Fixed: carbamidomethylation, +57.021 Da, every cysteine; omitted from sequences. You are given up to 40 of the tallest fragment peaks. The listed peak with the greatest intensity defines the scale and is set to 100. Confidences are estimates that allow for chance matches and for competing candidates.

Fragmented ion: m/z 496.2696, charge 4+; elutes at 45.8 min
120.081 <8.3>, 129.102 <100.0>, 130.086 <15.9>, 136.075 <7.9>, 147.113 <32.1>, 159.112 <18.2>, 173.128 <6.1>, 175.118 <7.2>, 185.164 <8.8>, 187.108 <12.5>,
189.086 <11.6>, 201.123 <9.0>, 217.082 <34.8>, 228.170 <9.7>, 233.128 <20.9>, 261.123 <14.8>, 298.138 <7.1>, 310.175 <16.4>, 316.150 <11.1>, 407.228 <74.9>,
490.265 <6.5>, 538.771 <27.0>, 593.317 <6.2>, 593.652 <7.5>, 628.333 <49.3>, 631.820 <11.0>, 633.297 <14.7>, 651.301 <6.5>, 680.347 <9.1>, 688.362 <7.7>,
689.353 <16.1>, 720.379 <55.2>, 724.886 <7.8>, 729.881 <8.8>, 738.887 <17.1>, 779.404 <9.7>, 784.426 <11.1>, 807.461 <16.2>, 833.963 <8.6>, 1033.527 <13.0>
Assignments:
| m/z | ion |
|---|---|
| 147.113 | y1 +K |
| 310.175 | y2 +Y |
| 407.228 | y3 +P |
| 807.461 | y7 |
| 720.379 | y12^2+ |
| 784.426 | y13^2+ +K |
| 833.963 | y14^2+ +V |
| 628.333 | y16^3+ +SE |
| 187.108 | b2 +VS |
| 316.150 | b3 +E |
| 631.820 | b11^2+ |
| 688.362 | b12^2+ +I |
| 738.887 | b13^2+ +T |
| 129.102 | y1-H2O |
| 130.086 | y1-NH3 |
| 298.138 | b3-H2O |
| 729.881 | b13-H2O^2+ |
| 159.112 | a2 |
| 173.128 | int(SI-CO) |
| 189.086 | int(SE-CO) |
| 201.123 | int(SI) |
| 217.082 | int(SE) |
| 228.170 | int(VK) |
| 233.128 | int(PY-CO) |
| 261.123 | int(PY) |
| 490.265 | int(KPTY) |
| 633.297 | int(PTYRN(+0.98)) |
| 136.075 | Imm-Y |
Best candidate: VSEVKPTYRN(+0.98)SITVPYK
Match confidence: 0.95
Modifications: deamidation on N10
Elemental formula: C90H144N22O28
Calculated mass: 1981.0520 Da
Mass error: -1.4 ppm
Intensity explained: 83%
Bond coverage: 12 of 16
Organism: Mus musculus
Neutral mass: 1981.049 Da
Order not shown by the fragments: P6-N10

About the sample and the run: The sample was sourced from Mus musculus. Conditions of this sample: material: brain lysate; extract: RNA pulldown eluate (biotin elution). The digest was prepared with trypsin. Which instrument? Q Exactive HF.